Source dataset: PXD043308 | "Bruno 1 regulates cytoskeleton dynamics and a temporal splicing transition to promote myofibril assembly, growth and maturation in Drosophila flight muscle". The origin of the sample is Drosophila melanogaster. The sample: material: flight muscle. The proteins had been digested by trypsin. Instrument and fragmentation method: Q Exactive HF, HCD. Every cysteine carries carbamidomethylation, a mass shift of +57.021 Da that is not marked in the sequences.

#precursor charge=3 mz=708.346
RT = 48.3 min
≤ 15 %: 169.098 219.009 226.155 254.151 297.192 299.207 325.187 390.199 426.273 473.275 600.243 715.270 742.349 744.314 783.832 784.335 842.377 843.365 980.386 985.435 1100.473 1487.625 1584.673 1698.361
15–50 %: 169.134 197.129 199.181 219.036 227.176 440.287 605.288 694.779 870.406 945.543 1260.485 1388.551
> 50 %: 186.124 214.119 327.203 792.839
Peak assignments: 390.199 y3, 605.288 y5, 742.349 y6, 870.406 y8, 985.435 y9, 1260.485 y11, 1388.551 y13, 694.779 y13²⁺, 1487.625 y14, 744.314 y14²⁺, 1584.673 y15, 792.839 y15²⁺, 842.377 y16²⁺, 214.119 b2, 327.203 b3, 440.287 b4, 783.832 y15-H2O²⁺, 186.124 a2, 299.207 a3, 169.134 internal VP-CO, 197.129 internal VP, 199.181 internal IL-CO, 227.176 internal IL, 254.151 internal PVG, 325.187 internal PVGA, 600.243 internal PVGACD, 784.335 y15-H2O²⁺ iso1
Hits: {"NVILVPVGACDDGAHSQNEK": "99%"}
Mods: only the fixed ones; Matched intensity: 84%; Backbone bonds with an ion: 12 of 19; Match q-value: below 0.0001; Measured neutral mass: 2122.016 Da